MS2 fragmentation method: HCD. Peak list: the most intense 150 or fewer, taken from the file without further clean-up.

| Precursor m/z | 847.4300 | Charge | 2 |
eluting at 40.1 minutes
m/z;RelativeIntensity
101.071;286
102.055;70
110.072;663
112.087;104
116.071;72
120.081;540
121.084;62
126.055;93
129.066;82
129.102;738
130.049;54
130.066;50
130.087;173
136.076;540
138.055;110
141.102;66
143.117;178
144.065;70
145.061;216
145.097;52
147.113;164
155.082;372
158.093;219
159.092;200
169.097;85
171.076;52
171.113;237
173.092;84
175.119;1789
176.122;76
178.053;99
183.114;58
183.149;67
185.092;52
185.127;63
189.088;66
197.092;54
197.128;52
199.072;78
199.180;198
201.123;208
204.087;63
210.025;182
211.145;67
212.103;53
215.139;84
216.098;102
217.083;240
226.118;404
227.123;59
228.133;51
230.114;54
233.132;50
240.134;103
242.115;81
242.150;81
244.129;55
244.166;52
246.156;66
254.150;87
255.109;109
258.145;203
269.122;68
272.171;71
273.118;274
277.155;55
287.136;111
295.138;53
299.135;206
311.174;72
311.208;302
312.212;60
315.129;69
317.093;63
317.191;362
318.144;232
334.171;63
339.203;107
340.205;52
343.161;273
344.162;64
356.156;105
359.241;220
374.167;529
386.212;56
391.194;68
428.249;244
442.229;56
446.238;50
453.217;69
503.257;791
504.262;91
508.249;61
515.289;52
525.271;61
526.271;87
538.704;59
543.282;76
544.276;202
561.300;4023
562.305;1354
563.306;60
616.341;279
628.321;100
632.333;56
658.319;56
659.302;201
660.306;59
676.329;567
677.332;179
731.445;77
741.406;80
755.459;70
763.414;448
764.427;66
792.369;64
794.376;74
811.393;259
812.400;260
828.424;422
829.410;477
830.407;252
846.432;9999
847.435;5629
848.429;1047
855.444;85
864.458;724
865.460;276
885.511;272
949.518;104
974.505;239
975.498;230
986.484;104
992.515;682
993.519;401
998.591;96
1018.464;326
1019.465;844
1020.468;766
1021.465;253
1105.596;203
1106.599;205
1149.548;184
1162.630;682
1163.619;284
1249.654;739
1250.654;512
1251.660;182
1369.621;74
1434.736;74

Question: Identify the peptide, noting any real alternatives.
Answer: ATSGQSGLQTFIGEAAR
Confidence: 0.99
Other possibilities: none

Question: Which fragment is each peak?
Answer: 101.071 immonium Q | 102.055 immonium E | 112.087 immonium R-NH3 | 120.081 immonium F | 121.084 immonium F M+1 | 145.097 a2 | 155.082 b2-H2O | 158.093 y1-NH3 | 173.092 b2 | 175.119 y1 | 176.122 y1 M+1 | 240.134 SGL-H2O internal | 242.115 b3-H2O | 246.156 y2 | 255.109 SGQ-H2O internal | 258.145 SGL internal | 273.118 SGQ internal | 299.135 b4-H2O | 317.191 y3 | 374.167 TSGQ internal | 446.238 y4 | 503.257 y5 | 504.262 y5 M+1 | 616.341 y6 | 763.414 y7 | 812.400 b9-H2O | 847.435 prec^2 | 864.458 y8 | 865.460 y8 M+1 | 974.505 y9-H2O | 992.515 y9 | 993.519 y9 M+1 | 1105.596 y10 | 1106.599 y10 M+1 | 1162.630 y11 | 1249.654 y12 | 1250.654 y12 M+1 | 1251.660 y12 M+2 | 1434.736 y14

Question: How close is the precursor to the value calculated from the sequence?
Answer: The computed m/z is 847.4288; the error is therefore +1.4 ppm.